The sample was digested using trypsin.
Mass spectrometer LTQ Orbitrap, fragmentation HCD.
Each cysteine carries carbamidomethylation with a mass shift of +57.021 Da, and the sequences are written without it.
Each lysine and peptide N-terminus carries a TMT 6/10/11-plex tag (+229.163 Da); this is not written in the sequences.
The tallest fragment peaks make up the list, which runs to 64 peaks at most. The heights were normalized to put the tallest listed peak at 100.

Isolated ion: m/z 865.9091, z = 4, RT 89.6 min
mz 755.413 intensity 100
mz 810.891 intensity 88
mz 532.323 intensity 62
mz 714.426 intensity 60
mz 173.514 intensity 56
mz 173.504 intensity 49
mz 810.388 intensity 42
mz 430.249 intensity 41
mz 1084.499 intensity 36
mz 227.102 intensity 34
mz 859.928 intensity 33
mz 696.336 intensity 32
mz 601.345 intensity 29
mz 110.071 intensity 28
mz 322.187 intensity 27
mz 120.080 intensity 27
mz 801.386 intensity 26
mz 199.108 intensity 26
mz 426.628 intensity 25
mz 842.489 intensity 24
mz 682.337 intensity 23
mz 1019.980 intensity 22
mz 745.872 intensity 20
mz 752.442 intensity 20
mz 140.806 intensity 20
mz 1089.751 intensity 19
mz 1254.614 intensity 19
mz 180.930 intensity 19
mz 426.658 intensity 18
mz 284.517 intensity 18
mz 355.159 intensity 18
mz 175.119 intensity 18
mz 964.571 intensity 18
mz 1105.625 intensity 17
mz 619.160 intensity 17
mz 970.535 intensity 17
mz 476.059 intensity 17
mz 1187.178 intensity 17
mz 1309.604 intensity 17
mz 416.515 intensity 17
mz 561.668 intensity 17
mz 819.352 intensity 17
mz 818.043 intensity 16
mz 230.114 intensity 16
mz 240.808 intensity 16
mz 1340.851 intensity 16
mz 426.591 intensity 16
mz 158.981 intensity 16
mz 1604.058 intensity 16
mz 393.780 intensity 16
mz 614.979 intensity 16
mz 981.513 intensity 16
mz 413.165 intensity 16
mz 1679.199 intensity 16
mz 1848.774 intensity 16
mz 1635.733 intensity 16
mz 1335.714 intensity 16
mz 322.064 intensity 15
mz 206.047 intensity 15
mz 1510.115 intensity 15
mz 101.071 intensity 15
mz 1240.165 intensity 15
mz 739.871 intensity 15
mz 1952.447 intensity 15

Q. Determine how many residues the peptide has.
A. It contains 28 residues.

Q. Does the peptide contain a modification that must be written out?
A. Yes, it carries phosphorylation on S24.

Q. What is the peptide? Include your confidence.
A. AEPLDPEADSHVEVFGDEPEQQLS(+79.97)PIFR - almost certain, 99%

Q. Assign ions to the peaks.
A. immonium Q 101.071, immonium H 110.071, immonium F 120.080, y1 175.119, y2 322.187, PEQ internal 355.159, DPEA internal 413.165, b2 430.249, y4 532.323, y5-H3PO4 601.345, b11^2+ 696.336, y6-H3PO4 714.426, b12^2+ 745.872, b5 755.413, b13-H2O^2+ 801.386, b13^2+ 810.388, y7-H3PO4 842.489, b14^2+ 859.928, y8-H3PO4 970.535, b7 981.513, b10 1254.614